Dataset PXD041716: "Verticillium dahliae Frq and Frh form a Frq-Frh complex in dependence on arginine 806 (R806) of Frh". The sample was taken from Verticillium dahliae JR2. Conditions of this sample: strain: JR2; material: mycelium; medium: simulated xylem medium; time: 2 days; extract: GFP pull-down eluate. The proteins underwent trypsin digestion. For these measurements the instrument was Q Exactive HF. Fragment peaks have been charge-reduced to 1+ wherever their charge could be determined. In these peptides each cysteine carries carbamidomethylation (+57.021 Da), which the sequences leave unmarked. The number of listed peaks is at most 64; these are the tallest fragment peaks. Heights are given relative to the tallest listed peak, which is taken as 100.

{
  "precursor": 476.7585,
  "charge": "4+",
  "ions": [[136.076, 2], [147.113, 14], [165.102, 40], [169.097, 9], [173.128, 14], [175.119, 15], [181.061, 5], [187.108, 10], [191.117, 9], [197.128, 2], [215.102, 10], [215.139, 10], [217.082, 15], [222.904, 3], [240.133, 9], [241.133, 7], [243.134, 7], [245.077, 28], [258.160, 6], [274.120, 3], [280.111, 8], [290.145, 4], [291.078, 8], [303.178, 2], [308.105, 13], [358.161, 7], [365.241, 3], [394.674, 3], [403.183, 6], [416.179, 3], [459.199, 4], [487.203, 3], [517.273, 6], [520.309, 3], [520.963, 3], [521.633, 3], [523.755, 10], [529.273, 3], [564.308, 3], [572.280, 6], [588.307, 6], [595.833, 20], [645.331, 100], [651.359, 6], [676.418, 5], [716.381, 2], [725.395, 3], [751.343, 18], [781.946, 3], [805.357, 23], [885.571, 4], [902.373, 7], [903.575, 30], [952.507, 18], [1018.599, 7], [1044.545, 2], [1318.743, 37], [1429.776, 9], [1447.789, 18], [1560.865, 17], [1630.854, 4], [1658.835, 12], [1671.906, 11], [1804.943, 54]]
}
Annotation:
y1 +K: 147.113
y4 +PYI: 520.309
y5 +R: 676.418
y7 +VK: 903.575
y8 +D: 1018.599
y10^2+ +GD: 595.833
y11 +K: 1318.743
y12 +E: 1447.789
y13 +L: 1560.865
y13^3+: 520.963
y15 +DE: 1804.943
b2 +VD: 215.102
y11-NH3^2+: 651.359
y12-H2O: 1429.776
y14-H2O: 1671.906
a2: 187.108
p^2+: 952.507
internal DEL: 358.161
internal KGDD: 416.179
internal DELE: 487.203
Imm-Y: 136.076
Candidates:
* VDELEKGDDVKRPYIK (99%)
Formula: C84H138N22O28 | Calculated monoisotopic mass: 1903.0051 Da | Precursor mass error: -0.1 ppm | Explained intensity: 39% | Bonds covered: 11 of 15 | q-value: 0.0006 | Measured neutral mass: 1903.005 Da